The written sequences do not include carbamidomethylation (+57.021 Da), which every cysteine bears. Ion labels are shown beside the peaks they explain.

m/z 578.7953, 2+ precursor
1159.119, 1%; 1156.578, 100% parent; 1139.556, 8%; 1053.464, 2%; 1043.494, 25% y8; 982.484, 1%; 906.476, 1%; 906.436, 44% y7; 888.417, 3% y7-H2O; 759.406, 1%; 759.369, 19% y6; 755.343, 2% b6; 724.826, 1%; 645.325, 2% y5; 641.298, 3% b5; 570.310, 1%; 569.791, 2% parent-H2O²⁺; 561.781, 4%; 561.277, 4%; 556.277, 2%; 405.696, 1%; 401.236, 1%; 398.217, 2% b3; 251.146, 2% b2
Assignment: LHFNENVQR
Estimated confidence: 0.99
PTMs: none | Precursor error: -2.1 ppm | Cleavages seen: 6 of 8 | Neutral mass: 1155.576 Da | Termini: one end was not made by the enzyme

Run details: Cleaved with trypsin. The instrument was timsTOF Pro, and the fragmentation method was CID.